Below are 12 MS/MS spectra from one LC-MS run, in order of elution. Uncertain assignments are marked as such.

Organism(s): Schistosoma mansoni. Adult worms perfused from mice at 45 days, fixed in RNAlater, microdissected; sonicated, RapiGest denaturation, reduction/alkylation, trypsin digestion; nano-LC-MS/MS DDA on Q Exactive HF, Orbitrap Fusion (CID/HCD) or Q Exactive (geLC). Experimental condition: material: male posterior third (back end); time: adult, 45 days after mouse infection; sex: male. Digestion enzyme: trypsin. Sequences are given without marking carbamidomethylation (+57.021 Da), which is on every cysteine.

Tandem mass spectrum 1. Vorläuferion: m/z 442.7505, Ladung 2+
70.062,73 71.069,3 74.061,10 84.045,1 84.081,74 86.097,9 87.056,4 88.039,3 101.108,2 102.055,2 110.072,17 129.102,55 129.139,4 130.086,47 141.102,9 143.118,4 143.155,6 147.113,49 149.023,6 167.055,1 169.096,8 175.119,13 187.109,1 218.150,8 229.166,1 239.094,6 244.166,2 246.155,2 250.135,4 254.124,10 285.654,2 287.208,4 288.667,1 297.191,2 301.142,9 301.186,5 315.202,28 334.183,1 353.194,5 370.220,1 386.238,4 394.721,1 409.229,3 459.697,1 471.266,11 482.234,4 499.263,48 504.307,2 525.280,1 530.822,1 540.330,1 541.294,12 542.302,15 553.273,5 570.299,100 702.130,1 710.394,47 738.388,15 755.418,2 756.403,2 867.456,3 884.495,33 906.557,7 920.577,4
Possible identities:
  NRVEAPAK: 95%
Modified residues: none; Calculated mass: 883.4876 Da; Order taken from the database: N1-V3
Peak identities: 84.045 [immonium E-H2O], 84.081 [immonium K-NH3], 87.056 [a1], 101.108 [immonium K], 102.055 [immonium E], 129.102 [y1-H2O], 130.086 [y1-NH3], 141.102 [internal-AP-CO], 147.113 [y1], 169.096 [internal-AP], 218.150 [y2], 250.135 [b4++], 254.124 [b2-NH3], 285.654 [b5++], 297.191 [y3-H2O], 315.202 [y3], 334.183 [b6++], 353.194 [b3-NH3], 370.220 [b3], 386.238 [y4], 471.266 [a4], 482.234 [b4-NH3], 499.263 [b4], 542.302 [a5], 553.273 [b5-NH3], 570.299 [b5], 710.394 [a7], 738.388 [b7], 884.495 [p]

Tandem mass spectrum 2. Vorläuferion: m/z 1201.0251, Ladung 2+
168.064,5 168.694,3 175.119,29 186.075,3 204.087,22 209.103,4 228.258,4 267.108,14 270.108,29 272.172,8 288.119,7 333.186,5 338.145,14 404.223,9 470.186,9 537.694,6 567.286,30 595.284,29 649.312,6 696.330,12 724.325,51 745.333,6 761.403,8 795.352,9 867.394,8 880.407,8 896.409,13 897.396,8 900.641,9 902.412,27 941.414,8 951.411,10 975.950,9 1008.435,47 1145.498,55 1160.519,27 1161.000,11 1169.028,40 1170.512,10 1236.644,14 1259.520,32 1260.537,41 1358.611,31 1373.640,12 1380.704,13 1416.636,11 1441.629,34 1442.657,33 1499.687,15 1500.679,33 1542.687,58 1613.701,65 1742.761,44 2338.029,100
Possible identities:
  ASEVAHEATM(ox)VNHGQCCVAGTR: 99%
Modified residues: oxidation on M10; Calculated mass: 2400.0369 Da; Order taken from the database: A1-E3, V4-H6, Q15-V18, G20-T21
Peak identities: 175.119 [y1], 270.108 [b3-H2O], 288.119 [b3], 333.186 [y3], 338.145 [internal-AHE], 404.223 [y4], 567.286 [a6], 595.284 [b6], 696.330 [a7], 724.325 [b7], 795.352 [b8], 896.409 [b9], 951.411 [y8], 1008.435 [y9], 1145.498 [y10], 1169.028 [p-CH4SO++], 1259.520 [y11], 1358.611 [y12], 1542.687 [y14-CH4SO], 1742.761 [y16-CH4SO]

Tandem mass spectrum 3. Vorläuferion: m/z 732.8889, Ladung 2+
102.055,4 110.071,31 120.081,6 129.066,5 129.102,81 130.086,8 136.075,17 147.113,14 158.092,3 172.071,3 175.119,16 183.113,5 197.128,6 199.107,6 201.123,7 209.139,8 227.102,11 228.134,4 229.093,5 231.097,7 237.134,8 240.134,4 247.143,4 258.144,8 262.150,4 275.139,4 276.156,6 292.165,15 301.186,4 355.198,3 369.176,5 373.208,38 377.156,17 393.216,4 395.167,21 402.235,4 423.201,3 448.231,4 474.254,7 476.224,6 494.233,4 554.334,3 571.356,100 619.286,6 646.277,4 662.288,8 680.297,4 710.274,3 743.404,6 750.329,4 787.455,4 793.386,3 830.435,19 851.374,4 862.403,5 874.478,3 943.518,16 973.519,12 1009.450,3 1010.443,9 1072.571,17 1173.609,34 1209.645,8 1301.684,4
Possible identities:
  YKTELSGDPVISR: 99%
Modified residues: none; Calculated mass: 1463.7620 Da; Order taken from the database: Y1-K2, G7-D8, P9-I11
Peak identities: 102.055 [immonium E], 136.075 [immonium Y], 158.092 [y1-NH3], 175.119 [y1], 240.134 [internal-LSG-H2O], 258.144 [internal-LSG], 262.150 [y2], 275.139 [b2-NH3], 292.165 [b2], 369.176 [internal-GDPV], 393.216 [b3], 554.334 [y5-NH3], 571.356 [y5], 743.404 [y7], 830.435 [y8], 943.518 [y9], 1072.571 [y10], 1173.609 [y11]
Probable second peptide in the scan: LNGGLGTTMGCTGPK (2+, m/z 732.35): 147.113 [y1], 228.134 [b2], 301.186 [y3], 402.235 [y4], 619.286 [y6], 750.329 [y7], 851.374 [y8]

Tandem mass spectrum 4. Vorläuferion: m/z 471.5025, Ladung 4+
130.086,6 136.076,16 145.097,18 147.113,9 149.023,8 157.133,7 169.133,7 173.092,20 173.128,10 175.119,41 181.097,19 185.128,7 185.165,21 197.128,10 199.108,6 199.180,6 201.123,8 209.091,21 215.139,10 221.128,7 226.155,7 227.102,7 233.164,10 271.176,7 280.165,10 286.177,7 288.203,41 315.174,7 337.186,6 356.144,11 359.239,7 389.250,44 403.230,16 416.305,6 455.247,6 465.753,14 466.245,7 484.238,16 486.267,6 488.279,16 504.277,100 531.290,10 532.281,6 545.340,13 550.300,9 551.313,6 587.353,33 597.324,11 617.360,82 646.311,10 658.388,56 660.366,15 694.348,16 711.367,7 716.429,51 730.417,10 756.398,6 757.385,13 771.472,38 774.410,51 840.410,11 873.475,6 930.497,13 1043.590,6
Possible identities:
  KPEEINELGVNDELRK: 99%
Modified residues: none; Calculated mass: 1881.9796 Da; Order taken from the database: K1-P2, E13-R15
Peak identities: 130.086 [y1-NH3], 147.113 [y1], 226.155 [b2], 337.186 [b3-H2O], 356.144 [internal-PEE], 465.753 [y8++], 484.238 [b4], 545.340 [y4], 597.324 [b5], 660.366 [y5], 711.367 [b6], 756.398 [y6-H2O], 757.385 [y6-NH3], 774.410 [y6], 840.410 [b7], 873.475 [y7], 930.497 [y8], 1043.590 [y9]
Probable second peptide in the scan: TALAVEIAR (2+, m/z 472.28): 173.092 [b2], 175.119 [y1], 286.177 [b3], 359.239 [y3], 488.279 [y4], 587.353 [y5], 658.388 [y6], 771.472 [y7]

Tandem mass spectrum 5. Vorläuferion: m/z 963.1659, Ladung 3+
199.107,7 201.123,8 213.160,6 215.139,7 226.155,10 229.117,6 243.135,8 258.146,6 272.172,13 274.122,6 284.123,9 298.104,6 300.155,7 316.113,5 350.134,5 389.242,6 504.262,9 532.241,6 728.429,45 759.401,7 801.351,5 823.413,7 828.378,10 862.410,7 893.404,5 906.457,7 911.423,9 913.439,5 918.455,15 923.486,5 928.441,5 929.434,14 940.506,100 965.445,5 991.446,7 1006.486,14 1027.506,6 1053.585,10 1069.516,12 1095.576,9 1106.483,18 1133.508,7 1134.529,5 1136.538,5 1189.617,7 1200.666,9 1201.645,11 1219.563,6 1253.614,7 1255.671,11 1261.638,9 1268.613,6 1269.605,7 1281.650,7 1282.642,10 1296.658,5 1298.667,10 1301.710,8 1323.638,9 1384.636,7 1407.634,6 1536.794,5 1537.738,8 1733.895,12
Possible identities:
  KPYCAAHTPKPTSFTFIPDTPELLR: 90%
Modified residues: only the fixed ones; Calculated mass: 2886.4738 Da; Order taken from the database: K1-P2, Y3-H7, P9-K10, P11-F14, P18-D19, T20-R25
Peak identities: 226.155 [b2], 728.429 [y6], 759.401 [y13-H2O++], 828.378 [b7], 911.423 [b8-H2O], 923.486 [y8-NH3], 929.434 [b8], 940.506 [y8], 1053.585 [y9], 1200.666 [y10], 1301.710 [y11], 1733.895 [y15]

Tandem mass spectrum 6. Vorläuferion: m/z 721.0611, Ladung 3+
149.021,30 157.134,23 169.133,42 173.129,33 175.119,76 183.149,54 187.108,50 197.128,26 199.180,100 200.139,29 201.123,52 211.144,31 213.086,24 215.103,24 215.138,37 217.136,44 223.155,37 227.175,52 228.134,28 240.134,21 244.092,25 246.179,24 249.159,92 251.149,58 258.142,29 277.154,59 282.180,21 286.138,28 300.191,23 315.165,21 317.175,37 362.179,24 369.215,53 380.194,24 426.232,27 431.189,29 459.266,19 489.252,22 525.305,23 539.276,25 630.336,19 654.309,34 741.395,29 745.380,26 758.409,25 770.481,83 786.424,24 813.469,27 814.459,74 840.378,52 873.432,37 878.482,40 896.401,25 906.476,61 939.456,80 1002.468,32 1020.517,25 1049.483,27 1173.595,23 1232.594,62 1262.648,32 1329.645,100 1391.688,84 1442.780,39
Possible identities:
  YLIHLEHLNEEPLSQVVK: 90%
Modified residues: none; Calculated mass: 2160.1579 Da; Order taken from the database: Y1-L2, I3-H7, L8-E10, P12-Q15, V17-K18
Peak identities: 173.129 [y3++], 246.179 [y2], 249.159 [a2], 277.154 [b2], 770.481 [y7], 878.482 [a7], 906.476 [b7], 1262.648 [b10], 1391.688 [b11]

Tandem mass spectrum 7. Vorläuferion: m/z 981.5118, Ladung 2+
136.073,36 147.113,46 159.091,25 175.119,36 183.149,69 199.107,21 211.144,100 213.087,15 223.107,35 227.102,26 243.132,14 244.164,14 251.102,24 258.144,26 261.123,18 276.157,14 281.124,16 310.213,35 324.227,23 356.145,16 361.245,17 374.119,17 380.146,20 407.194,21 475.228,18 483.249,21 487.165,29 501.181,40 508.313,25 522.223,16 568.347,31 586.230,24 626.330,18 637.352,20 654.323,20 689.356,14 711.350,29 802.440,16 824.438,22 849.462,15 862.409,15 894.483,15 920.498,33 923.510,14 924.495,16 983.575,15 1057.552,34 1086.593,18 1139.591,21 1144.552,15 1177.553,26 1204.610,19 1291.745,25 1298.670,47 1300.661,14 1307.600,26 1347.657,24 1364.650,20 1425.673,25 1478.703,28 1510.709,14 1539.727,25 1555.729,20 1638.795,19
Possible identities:
  IPIVNNENSSGSLEFTLK: 99%
Modified residues: none; Calculated mass: 1961.0106 Da; Order taken from the database: I1-P2, N6-L13, T16-L17
Peak identities: 147.113 [y1], 183.149 [a2], 211.144 [b2], 258.144 [internal-GSL], 310.213 [internal-PIV], 324.227 [b3], 361.245 [y3], 508.313 [y4], 637.352 [y5], 1425.673 [y13], 1539.727 [y14], 1638.795 [y15]

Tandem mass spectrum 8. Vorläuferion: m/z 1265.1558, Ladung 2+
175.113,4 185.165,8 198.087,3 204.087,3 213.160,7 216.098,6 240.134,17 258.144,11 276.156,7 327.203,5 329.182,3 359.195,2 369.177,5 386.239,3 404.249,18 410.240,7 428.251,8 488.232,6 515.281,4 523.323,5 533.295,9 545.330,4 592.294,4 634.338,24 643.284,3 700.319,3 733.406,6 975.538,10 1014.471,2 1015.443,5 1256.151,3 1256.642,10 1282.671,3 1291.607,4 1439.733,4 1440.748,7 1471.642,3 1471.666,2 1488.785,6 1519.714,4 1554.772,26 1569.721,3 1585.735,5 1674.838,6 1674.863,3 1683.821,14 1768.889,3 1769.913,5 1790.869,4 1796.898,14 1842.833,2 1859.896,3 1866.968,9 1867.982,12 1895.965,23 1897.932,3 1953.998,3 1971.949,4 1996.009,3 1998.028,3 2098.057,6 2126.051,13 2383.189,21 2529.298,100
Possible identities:
  LVNTLQADADRLEDELVTEKEK: 99%
Modified residues: none; Calculated mass: 2528.2970 Da; Order taken from the database: L1-V2, L5-D8, A9-D10, R11-E13
Peak identities: 185.165 [a2], 198.087 [internal-NT-H2O], 213.160 [b2], 216.098 [internal-NT], 258.144 [y2-H2O], 276.156 [y2], 327.203 [b3], 329.182 [internal-NTL], 359.195 [internal-TEK], 386.239 [y3-H2O], 404.249 [y3], 410.240 [b4-H2O], 428.251 [b4], 488.232 [internal-TEKE], 515.281 [y4-H2O], 523.323 [b5-H2O], 533.295 [y4], 634.338 [y5], 733.406 [y6], 975.538 [y8], 1256.151 [p-H2O++], 1256.642 [p-NH3++], 1439.733 [b13], 1488.785 [y12], 1554.772 [b14], 1674.863 [y14], 1683.821 [b15], 1796.898 [b16], 1867.982 [a17], 1895.965 [b17], 1971.949 [y17-NH3], 2098.057 [a19], 2126.051 [b19], 2383.189 [b21], 2529.298 [p]

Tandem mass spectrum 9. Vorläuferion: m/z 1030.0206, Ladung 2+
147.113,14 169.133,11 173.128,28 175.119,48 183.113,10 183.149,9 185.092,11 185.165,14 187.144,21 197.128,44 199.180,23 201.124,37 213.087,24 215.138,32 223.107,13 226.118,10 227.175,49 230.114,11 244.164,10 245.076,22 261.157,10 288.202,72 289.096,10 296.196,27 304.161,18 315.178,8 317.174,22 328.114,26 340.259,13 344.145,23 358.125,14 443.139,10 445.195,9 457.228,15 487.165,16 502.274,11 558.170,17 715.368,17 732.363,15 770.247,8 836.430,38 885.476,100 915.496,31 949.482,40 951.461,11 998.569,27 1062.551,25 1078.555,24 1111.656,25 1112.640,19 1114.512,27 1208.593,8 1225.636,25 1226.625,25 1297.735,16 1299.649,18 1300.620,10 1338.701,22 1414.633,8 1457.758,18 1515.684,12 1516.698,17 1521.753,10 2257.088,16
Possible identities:
  ISENNYLFYGGGGASIGIAR: 90%
Modified residues: none; Calculated mass: 2058.0171 Da; Order taken from the database: I1-S2, E3-Y6, G10-A19
Peak identities: 173.128 [a2], 175.119 [y1], 183.113 [b2-H2O], 201.124 [b2], 915.496 [y11], 1078.555 [y12], 1208.593 [y13-NH3], 1225.636 [y13], 1338.701 [y14]

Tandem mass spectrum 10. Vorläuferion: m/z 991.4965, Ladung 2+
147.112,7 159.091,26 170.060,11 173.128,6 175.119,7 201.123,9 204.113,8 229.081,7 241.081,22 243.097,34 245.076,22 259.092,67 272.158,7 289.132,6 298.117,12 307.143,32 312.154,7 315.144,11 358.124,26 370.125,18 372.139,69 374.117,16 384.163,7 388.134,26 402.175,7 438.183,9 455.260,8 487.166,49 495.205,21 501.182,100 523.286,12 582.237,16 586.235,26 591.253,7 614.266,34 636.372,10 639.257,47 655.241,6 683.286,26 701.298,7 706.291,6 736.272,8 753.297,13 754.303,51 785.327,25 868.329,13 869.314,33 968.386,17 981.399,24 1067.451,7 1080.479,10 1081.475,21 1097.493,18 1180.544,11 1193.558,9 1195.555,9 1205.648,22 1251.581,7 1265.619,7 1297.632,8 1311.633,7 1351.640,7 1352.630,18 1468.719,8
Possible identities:
  WQSLFDPTNSGIITFQK: 90%
Modified residues: none; Calculated mass: 1980.9945 Da; Order taken from the database: W1-Q2, L4-D6, P7-I12, T14-Q16
Peak identities: 147.112 [y1], 159.091 [immonium W], 298.117 [b2-NH3], 315.144 [b2], 384.163 [b3-H2O], 402.175 [b3], 523.286 [y4], 636.372 [y5], 1205.648 [y11]

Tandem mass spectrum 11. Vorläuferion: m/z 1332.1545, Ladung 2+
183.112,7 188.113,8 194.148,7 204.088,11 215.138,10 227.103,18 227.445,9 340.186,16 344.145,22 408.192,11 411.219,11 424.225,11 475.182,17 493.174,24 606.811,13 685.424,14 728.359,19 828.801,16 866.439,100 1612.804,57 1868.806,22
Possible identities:
  EVDMYTITVPELTFSAPFTLTCK: 60%
  anything else: 40%
Peak identities: 340.186 [internal-PEL], 344.145 [b3], 408.192 [y3], 475.182 [b4], 866.439 [y7]

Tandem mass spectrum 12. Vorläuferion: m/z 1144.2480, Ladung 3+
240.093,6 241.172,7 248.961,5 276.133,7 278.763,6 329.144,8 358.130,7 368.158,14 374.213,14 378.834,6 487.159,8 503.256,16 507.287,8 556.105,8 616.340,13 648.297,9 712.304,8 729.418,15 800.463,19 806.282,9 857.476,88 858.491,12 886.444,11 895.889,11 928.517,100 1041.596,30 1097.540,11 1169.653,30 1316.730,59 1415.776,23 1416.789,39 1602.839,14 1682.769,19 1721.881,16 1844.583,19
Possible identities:
  ILVM(ox)ASQQQEQEAGDGTNVVFQLAGALLEQAR: 90%
Modified residues: oxidation on M4; Calculated mass: 3429.7198 Da; Order taken from the database: I1-V19, Q30-R32
Peak identities: 276.133 [internal-FQ], 329.144 [internal-QEA], 374.213 [y3], 503.256 [y4], 616.340 [y5], 729.418 [y6], 800.463 [y7], 857.476 [y8], 928.517 [y9], 1041.596 [y10], 1169.653 [y11], 1316.730 [y12], 1415.776 [y13], 1416.789 [y13 M+1]